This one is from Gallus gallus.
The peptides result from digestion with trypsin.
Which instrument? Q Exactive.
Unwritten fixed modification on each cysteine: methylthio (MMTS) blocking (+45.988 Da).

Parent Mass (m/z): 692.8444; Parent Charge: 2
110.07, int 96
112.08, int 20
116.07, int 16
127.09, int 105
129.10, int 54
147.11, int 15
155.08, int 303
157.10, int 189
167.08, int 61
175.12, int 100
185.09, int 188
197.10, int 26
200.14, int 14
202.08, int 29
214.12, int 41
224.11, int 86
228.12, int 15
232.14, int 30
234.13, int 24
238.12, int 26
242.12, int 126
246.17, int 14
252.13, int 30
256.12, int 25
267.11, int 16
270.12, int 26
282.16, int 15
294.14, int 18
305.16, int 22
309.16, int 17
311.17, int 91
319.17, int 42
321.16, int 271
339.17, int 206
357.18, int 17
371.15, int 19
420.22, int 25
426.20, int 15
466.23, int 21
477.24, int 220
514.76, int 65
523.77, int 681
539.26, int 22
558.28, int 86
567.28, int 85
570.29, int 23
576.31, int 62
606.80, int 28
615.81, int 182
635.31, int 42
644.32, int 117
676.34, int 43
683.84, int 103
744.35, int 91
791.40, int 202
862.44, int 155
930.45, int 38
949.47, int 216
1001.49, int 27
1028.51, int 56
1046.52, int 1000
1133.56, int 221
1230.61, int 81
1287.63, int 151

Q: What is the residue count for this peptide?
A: It contains 15 residues.

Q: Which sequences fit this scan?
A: PGPSPSATNVGTSGR
Certainty: near certain, 99%
Next best: none

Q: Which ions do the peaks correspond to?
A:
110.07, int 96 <unassigned>
112.08, int 20 <unassigned>
116.07, int 16 <unassigned>
127.09, int 105 <a2>
129.10, int 54 <unassigned>
147.11, int 15 <unassigned>
155.08, int 303 <b2>
157.10, int 189 <int. VG>
167.08, int 61 <int. PS-H2O>
175.12, int 100 <y1>
185.09, int 188 <int. PS>
197.10, int 26 <unassigned>
200.14, int 14 <unassigned>
202.08, int 29 <unassigned>
214.12, int 41 <int. NV>
224.11, int 86 <unassigned>
228.12, int 15 <unassigned>
232.14, int 30 <y2>
234.13, int 24 <unassigned>
238.12, int 26 <unassigned>
242.12, int 126 <int. GPS>
246.17, int 14 <unassigned>
252.13, int 30 <b3>
256.12, int 25 <unassigned>
267.11, int 16 <unassigned>
270.12, int 26 <unassigned>
282.16, int 15 <unassigned>
294.14, int 18 <unassigned>
305.16, int 22 <unassigned>
309.16, int 17 <unassigned>
311.17, int 91 <a4>
319.17, int 42 <y3>
321.16, int 271 <b4-H2O>
339.17, int 206 <b4>
357.18, int 17 <int. PSAT>
371.15, int 19 <unassigned>
420.22, int 25 <y4>
426.20, int 15 <unassigned>
466.23, int 21 <y10-H2O++>
477.24, int 220 <y5>
514.76, int 65 <y11-H2O++>
523.77, int 681 <y11++>
539.26, int 22 <unassigned>
558.28, int 86 <y12-H2O++>
567.28, int 85 <y12++>
570.29, int 23 <int. PSATNV>
576.31, int 62 <y6>
606.80, int 28 <y13-H2O++>
615.81, int 182 <y13++>
635.31, int 42 <y14-H2O++>
644.32, int 117 <y14++>
676.34, int 43 <unassigned>
683.84, int 103 <prec-H2O++>
744.35, int 91 <unassigned>
791.40, int 202 <y8>
862.44, int 155 <y9>
930.45, int 38 <unassigned>
949.47, int 216 <y10>
1001.49, int 27 <unassigned>
1028.51, int 56 <y11-H2O>
1046.52, int 1000 <y11>
1133.56, int 221 <y12>
1230.61, int 81 <y13>
1287.63, int 151 <y14>